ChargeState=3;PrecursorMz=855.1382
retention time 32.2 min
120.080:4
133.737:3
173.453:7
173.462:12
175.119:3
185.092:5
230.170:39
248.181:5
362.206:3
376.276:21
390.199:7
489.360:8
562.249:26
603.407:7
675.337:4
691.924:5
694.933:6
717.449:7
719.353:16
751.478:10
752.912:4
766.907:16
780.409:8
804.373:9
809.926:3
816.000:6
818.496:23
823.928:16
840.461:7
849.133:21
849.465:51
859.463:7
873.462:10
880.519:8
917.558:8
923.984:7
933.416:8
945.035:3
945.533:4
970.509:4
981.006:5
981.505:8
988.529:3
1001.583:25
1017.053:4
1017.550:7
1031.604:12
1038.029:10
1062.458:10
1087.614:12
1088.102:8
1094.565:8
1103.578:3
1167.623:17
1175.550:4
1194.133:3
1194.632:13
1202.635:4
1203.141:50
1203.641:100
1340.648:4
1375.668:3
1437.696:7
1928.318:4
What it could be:
1) [+229.1629]-C[+57.0215]GDLEEELK[+229.1629]NVTNNLK[+229.1629] (near certain, 99%)
Modifications: a TMT 6/10/11-plex tag on the N-terminus, carbamidomethylation on C1, a TMT 6/10/11-plex tag on K9 and a TMT 6/10/11-plex tag on K16
Monoisotopic mass: 2562.3932 Da
Error: -0.2 ppm
Bonds covered: 14 of 15
Residues the ladder does not order: G2-D3
What each peak is:
849.465 → precursor-NH3+++
230.170 → whole tag
562.249 → b(3)
1001.583 → y(13)++
818.496 → y(5)
376.276 → y(1)
849.133 → precursor-H2O+++
766.907 → b(9)++
823.928 → b(10)++
1087.614 → y(15)++
1031.604 → y(7)
873.462 → b(11)++
1062.458 → b(7)
1038.029 → b(14)++
751.478 → y(9)++
804.373 → b(5)
933.416 → b(6)
981.505 → b(13)++ isotope
917.558 → y(6)
1094.565 → b(15)++
489.360 → y(2)
880.519 → y(11)++
717.449 → y(4)
923.984 → b(12)++
390.199 → b(1)
603.407 → y(3)
816.000 → y(10)++
694.933 → y(8)++
981.006 → b(13)++
945.533 → y(12)++ isotope
1175.550 → b(8)
675.337 → b(4)
362.206 → a(1)
945.035 → y(12)++

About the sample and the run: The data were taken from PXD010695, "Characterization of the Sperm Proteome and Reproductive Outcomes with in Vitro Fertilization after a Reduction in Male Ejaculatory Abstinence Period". The sample originates from Homo sapiens. Sample conditions: material: sperm from semen; clinical group: normal. Proteins were cut into peptides with trypsin. Instrument: Orbitrap Fusion, HCD.